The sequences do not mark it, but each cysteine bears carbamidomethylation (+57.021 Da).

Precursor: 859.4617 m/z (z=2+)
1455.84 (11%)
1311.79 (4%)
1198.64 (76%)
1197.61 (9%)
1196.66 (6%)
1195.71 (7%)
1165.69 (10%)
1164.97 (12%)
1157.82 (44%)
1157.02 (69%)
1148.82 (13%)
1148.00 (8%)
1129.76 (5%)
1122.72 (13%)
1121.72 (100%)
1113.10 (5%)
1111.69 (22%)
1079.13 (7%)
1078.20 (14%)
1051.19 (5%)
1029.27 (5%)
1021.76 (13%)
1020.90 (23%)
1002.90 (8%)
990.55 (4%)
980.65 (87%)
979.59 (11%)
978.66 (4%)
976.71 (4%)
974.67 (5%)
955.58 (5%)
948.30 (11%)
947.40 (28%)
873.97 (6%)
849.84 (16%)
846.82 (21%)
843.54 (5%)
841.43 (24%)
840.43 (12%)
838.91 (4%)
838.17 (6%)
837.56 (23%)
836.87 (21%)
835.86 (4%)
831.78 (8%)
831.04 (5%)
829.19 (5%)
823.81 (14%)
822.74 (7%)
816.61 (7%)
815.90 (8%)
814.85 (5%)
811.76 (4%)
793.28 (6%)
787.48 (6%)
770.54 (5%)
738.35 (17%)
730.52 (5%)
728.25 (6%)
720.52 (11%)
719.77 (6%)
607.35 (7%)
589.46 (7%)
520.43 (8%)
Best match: YVSGISMPIDEFLIK(+6) (very high)
Molecular formula: C74[13C]6H126N16O23S
Share of listed intensity explained: 26%
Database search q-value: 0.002
From protein: Sister chromatid cohesion protein DCC1 (DCC1, P25559)
Species: Saccharomyces cerevisiae
Neutral mass: 1716.909 Da
Stretches of unproven order: Y1-V2, S3-G4, P8-I9, D10-K15
Assigned peaks:
1455.84 (11%) y13
1311.79 (4%) y11
1198.64 (76%) y10
1197.61 (9%) unknown
1196.66 (6%) unknown
1195.71 (7%) unknown
1165.69 (10%) unknown
1164.97 (12%) unknown
1157.82 (44%) unknown
1157.02 (69%) unknown
1148.82 (13%) unknown
1148.00 (8%) unknown
1129.76 (5%) unknown
1122.72 (13%) unknown
1121.72 (100%) unknown
1113.10 (5%) unknown
1111.69 (22%) y9
1079.13 (7%) unknown
1078.20 (14%) unknown
1051.19 (5%) unknown
1029.27 (5%) unknown
1021.76 (13%) unknown
1020.90 (23%) unknown
1002.90 (8%) unknown
990.55 (4%) unknown
980.65 (87%) y8
979.59 (11%) unknown
978.66 (4%) unknown
976.71 (4%) unknown
974.67 (5%) unknown
955.58 (5%) unknown
948.30 (11%) unknown
947.40 (28%) unknown
873.97 (6%) unknown
849.84 (16%) unknown
846.82 (21%) unknown
843.54 (5%) unknown
841.43 (24%) unknown
840.43 (12%) unknown
838.91 (4%) unknown
838.17 (6%) unknown
837.56 (23%) unknown
836.87 (21%) unknown
835.86 (4%) unknown
831.78 (8%) unknown
831.04 (5%) unknown
829.19 (5%) unknown
823.81 (14%) unknown
822.74 (7%) unknown
816.61 (7%) unknown
815.90 (8%) unknown
814.85 (5%) unknown
811.76 (4%) unknown
793.28 (6%) unknown
787.48 (6%) unknown
770.54 (5%) y6
738.35 (17%) b7
730.52 (5%) unknown
728.25 (6%) unknown
720.52 (11%) unknown
719.77 (6%) unknown
607.35 (7%) b6
589.46 (7%) b6-H2O
520.43 (8%) b5

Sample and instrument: The analysed material came from Saccharomyces cerevisiae. Sample conditions: material: mother cells; treatment: alpha-factor synchronization; time: one cell cycle after G1 release; fraction: fraction 4. The proteins had been digested by trypsin. MS used: LTQ Orbitrap. MS2 resolution: low (0.5 m/z tolerance).